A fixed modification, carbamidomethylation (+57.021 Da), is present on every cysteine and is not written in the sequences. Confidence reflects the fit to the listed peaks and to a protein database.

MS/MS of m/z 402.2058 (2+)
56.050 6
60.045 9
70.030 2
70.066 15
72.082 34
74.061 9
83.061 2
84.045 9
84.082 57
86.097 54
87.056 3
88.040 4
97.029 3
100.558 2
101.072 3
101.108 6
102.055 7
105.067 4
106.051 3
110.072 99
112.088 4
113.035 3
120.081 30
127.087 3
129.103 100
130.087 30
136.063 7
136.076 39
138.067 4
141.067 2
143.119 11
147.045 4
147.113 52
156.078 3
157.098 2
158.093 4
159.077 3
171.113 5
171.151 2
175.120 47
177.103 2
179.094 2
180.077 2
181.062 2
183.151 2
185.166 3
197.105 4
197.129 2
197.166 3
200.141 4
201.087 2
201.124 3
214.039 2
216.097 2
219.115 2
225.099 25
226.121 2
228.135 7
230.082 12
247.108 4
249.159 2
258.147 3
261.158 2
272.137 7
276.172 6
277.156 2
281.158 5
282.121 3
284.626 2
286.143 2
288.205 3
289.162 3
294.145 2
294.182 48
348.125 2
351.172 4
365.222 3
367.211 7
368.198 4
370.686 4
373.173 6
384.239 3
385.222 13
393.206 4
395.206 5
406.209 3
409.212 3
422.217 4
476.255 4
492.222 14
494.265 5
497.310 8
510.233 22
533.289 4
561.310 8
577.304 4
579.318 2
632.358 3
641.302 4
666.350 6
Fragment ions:
- immonium S, 60.045
- immonium K-NH3, 84.082
- immonium L/I, 86.097
- immonium D, 88.040
- immonium K, 101.108
- immonium H, 110.072
- immonium F, 120.081
- y1-H2O, 129.103
- y1-NH3, 130.087
- GI-CO internal, 143.119
- y1, 147.113
- GI internal, 171.113
- a2, 197.105
- b2, 225.099
- SGI internal, 258.147
- y2-H2O, 276.172
- y2-NH3, 277.156
- y5-H2O++, 281.158
- b3, 282.121
- GID internal, 286.143
- y2, 294.182
- a4, 367.211
- SGID internal, 373.173
- precursor-H2O++, 393.206
- b4, 395.206
- y3, 409.212
- b5-H2O, 492.222
- b5, 510.233
- y5-H2O, 561.310
- y5, 579.318
- y6, 666.350
Best match: HSGIDFK - 99%
PTMs: none | Cleavages seen: 6 of 6 | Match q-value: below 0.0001 | From protein: Scaffold protein ILK (ILK, Q13418) | Location: 185-191

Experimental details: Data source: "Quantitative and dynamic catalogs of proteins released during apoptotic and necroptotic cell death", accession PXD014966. The sample originates from Homo sapiens. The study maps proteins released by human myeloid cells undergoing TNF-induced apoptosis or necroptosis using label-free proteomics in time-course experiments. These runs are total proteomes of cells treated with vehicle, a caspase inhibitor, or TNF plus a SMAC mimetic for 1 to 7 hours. Urea denaturation and sonication, DTT reduction, iodoacetamide alkylation, LysC/trypsin overnight digestion, C18 StageTip cleanup; label-free LC-MS/MS on Orbitrap instruments. Peptides were generated by digestion with trypsin. Fragmentation used: HCD.